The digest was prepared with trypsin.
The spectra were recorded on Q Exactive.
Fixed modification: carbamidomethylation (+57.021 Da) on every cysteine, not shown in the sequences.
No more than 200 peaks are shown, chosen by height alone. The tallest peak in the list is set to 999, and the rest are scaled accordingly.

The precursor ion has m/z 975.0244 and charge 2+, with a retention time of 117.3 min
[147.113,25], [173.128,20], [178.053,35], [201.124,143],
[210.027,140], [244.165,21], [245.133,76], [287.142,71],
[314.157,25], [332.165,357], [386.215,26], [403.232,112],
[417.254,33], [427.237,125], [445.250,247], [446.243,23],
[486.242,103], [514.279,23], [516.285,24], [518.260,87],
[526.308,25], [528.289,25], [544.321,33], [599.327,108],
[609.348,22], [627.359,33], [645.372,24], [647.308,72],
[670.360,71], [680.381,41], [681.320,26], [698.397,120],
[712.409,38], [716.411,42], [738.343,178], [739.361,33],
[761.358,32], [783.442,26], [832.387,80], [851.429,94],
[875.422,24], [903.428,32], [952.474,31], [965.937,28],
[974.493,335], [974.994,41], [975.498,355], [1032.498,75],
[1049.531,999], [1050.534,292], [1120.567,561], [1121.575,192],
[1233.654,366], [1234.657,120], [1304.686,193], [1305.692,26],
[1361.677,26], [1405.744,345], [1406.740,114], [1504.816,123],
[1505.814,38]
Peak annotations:
y1	147.113
y4	403.232
y5	518.260
y6	681.320
y7	738.343
y8	851.429
y9	952.474
y10	1049.531
y11	1120.567
y12	1233.654
y13	1304.686
y14	1405.744
y15	1504.816
b2	201.124
b3	332.165
b4	445.250
b5	544.321
b6	645.372
b7	716.411
y10-NH3	1032.498
b3-H2O	314.157
b4-H2O	427.237
b5-H2O	526.308
b6-H2O	627.359
b7-H2O	698.397
a2	173.128
a4	417.254
internal LM	245.133
internal PTIGYD	647.308
y10 M+1	1050.534
y11 M+1	1121.575
y12 M+1	1234.657
y13 M+1	1305.692
y14 M+1	1406.740
y15 M+1	1505.814
Proposed sequence: SLMLVTALAPTIGYDNAAK [99%]
Modified residues: none | Chemical formula: C87H145N21O27S | Calculated monoisotopic mass: 1948.0339 Da | Precursor mass error: +0.2 ppm | Cleavages seen: 15 of 18 | Measured neutral mass: 1948.034 Da | Residues whose order the peaks leave open: S1-L2, N16-A18